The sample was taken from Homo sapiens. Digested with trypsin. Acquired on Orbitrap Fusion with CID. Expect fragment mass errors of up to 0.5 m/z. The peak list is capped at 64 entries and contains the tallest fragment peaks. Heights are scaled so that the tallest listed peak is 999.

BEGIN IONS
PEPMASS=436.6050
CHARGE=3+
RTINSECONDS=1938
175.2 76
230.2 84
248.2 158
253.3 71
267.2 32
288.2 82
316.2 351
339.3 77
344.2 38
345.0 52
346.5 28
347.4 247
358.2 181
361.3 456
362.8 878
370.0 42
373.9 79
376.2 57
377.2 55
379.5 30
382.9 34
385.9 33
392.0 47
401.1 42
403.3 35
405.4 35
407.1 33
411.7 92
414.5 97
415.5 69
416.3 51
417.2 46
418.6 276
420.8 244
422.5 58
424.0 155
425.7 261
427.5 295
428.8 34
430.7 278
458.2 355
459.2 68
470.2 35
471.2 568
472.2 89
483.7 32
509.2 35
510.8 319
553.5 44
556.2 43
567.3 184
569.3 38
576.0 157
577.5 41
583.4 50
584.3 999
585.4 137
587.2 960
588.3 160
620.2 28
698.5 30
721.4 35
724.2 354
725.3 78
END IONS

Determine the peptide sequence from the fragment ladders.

A neutral mass of 1306.793 Da follows from the precursor at m/z 436.6050 with charge 3+.

y ladder, starting at 19.018 for water plus a proton, read from the C-terminus:
y2 288.2: +269.2 = possibly L/I + R (order not shown)
y 458.2: +170.0 = possibly A + V, or G + L/I (order not shown)
y 587.2: +129.0 = E
y 724.2: +137.0 = H
The gap from the last y ion to the whole peptide (MH+) is 583.6, which corresponds to a gap (residues unknown)

b series read N-terminus first; origin at a proton (1.007):
b1 358.2: +357.2 = Q with the terminal +229.16
b2 471.2: +113.0 = L/I
b3 584.3: +113.1 = L/I
b4 721.4: +137.1 = H

From these steps alone: [TMT6plex]-QLLHE[170.0 Da][269.2 Da]. L is written for L/I.

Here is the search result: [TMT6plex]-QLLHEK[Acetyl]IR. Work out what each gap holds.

170.0 = K[Acetyl] (calculated 170.106)
269.2 = IR (calculated 269.185)
Its calculated mass is 1306.792 Da, and the precursor gives 1306.793.

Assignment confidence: very strong
Fragment annotation: 288.2 -> y2 | 358.2 -> b1 | 361.3 -> b4++ | 362.8 -> y5++ | 425.7 -> b5++ | 430.7 -> precursor-H2O+++ | 458.2 -> y3 | 459.2 -> y3 iso1 | 471.2 -> b2 | 472.2 -> b2 iso1 | 510.8 -> b6++ | 567.3 -> b7++ or b3-NH3 | 584.3 -> b3 | 585.4 -> b3 iso1 | 587.2 -> y4 | 588.3 -> y4 iso1 | 721.4 -> b4 | 724.2 -> y5 | 725.3 -> y5 iso1